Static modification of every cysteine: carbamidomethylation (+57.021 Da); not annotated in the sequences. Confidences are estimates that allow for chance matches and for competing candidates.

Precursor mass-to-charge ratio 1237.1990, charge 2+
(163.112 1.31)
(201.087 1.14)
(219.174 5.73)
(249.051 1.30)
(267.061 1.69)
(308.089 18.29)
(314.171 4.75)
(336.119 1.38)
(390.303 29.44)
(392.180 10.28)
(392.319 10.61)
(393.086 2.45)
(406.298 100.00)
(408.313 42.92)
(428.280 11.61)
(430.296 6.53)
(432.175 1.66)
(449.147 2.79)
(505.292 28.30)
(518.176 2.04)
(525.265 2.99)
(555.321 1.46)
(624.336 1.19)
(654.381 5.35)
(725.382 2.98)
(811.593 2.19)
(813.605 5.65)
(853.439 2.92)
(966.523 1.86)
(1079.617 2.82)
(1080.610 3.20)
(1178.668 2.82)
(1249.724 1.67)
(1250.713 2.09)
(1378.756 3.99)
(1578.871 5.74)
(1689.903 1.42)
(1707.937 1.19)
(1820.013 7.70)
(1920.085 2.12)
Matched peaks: 525.265 = y4+ | 624.336 = y5+ | 725.382 = y6+ | 853.439 = y7+ | 966.523 = y8+ | 1079.617 = y9+ | 1178.668 = y10+ | 1249.724 = y11+ | 1378.756 = y12+ | 1578.871 = y14+ | 1820.013 = y16+ | 1080.610 = y19++ | 201.087 = b2+ | 314.171 = b3+ | 654.381 = b6+ | 1689.903 = y15-NH3+
Call: AELLQVLQSLEAVLIQTVYNTK, secure, 99%
Modified residues: none
Molecular formula: C112H189N27O35
Calculated monoisotopic mass: 2472.3839 Da
Error: -0.2 ppm
Bond coverage: 13 of 21
Source protein: Basement membrane-specific heparan sulfate proteoglycan core protein (HSPG2, P98160)
Location: 680-701
Species: Homo sapiens
Neutral mass: 2472.383 Da
Order not shown by the fragments: A1-E2, L4-V6, L7-Q8, S9-L10, Y19-K22

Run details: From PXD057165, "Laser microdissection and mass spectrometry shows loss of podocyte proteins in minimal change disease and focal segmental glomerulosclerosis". This one is from Homo sapiens. The sample: material: kidney glomeruli (laser-microdissected, FFPE biopsy); clinical group: primary focal segmental glomerulosclerosis. enzyme=trypsin. Instrument of acquisition: Q Exactive.